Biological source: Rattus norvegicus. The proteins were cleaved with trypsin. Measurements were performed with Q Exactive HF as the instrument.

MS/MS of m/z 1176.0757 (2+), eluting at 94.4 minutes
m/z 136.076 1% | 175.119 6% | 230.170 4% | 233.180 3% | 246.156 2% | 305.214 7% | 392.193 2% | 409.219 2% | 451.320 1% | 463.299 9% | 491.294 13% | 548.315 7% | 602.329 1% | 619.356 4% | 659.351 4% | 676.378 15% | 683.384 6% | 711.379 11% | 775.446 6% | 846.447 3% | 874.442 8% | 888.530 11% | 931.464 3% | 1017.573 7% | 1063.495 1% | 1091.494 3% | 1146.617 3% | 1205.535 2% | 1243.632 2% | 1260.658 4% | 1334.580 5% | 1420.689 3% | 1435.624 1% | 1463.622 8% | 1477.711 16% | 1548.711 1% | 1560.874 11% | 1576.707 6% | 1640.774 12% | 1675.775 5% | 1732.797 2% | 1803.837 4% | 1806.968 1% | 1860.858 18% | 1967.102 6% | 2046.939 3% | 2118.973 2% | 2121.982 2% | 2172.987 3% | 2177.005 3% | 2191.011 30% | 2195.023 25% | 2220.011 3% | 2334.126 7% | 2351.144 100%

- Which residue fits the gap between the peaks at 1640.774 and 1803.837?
  The peaks are 163.063 apart, matching tyrosine (Y) with residue mass 163.063.

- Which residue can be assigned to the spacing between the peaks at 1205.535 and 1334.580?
  The difference is 129.045, which corresponds to glutamate (E), residue mass 129.043.

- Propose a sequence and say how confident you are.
  [+304.2071]-WGYYGC[+57.0215]NEELVGPLYAR
Confidence: near certain, 99%

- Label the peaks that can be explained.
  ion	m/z
Imm-Y	136.076
y1	175.119
y2	246.156
tag ion	305.214
y3-NH3	392.193
y3	409.219
a1	463.299
b1	491.294
b2	548.315
y5-NH3	602.329
y5	619.356
y6-NH3	659.351
y6	676.378
a3	683.384
b3	711.379
y7	775.446
a4	846.447
b4	874.442
y8	888.530
b5	931.464
y9	1017.573
a6	1063.495
b6	1091.494
y10	1146.617
b7	1205.535
y11-NH3	1243.632
y11	1260.658
b8	1334.580
y12	1420.689
a9	1435.624
b9	1463.622
y13	1477.711
a10	1548.711
b10	1576.707
y14	1640.774
b11	1675.775
b12	1732.797
y15	1803.837
y16	1860.858
parent	2351.144

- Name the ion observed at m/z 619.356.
  Ion: y5. m/z: 619.356. Corresponds to the last 5 residues (PLYAR), charge 1+.